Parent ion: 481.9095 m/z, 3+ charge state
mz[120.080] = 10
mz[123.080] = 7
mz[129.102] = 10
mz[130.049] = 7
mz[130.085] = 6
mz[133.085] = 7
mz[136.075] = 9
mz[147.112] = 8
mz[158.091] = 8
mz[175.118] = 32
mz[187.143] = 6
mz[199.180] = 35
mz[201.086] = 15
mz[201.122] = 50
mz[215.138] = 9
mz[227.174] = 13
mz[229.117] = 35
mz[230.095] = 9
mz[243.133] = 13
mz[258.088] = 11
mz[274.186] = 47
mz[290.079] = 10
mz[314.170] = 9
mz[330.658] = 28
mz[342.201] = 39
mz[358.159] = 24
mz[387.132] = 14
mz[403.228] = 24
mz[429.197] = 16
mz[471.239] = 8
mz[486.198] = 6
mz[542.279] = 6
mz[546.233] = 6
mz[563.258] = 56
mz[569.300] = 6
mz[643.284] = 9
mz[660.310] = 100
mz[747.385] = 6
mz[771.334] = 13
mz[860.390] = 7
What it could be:
  LIDLEAEPC(cam)EVR (99%)
Modified residues: carbamidomethylation on C9
Share of listed intensity explained: 88%
Bond coverage: 8 of 11
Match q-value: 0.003
Order taken from the database: L4-E5, A6-E7
Identified fragments:
  175.118 y1
  274.186 y2
  403.228 y3
  563.258 y4
  660.310 y5
  330.658 y5++
  860.390 y7
  227.174 b2
  342.201 b3
  158.091 y1-NH3
  546.233 y4-NH3
  643.284 y5-NH3
  771.334 y6-H2O
  199.180 a2
  201.086 internal EA
  201.122 internal ID-CO
  215.138 internal LE-CO
  229.117 internal ID
  230.095 internal PC(cam)-CO
  243.133 internal LE
  258.088 internal PC(cam)
  290.079 internal C(cam)E
  314.170 internal LEA
  358.159 internal DLE
  387.132 internal EPC(cam)
  429.197 internal DLEA
  471.239 internal IDLE
  486.198 internal PC(cam)EV

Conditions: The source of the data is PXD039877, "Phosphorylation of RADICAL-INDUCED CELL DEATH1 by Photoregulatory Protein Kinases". In terms of species, the sample is from Arabidopsis thaliana. Recorded for this sample: material: recombinant GST-RCD1 protein; treatment: in vitro kinase assay with GST-PPK2; extract: TiO2 phosphopeptide enrichment. The peptides come from proteins digested with trypsin. Acquisition: HCD on Q Exactive HF.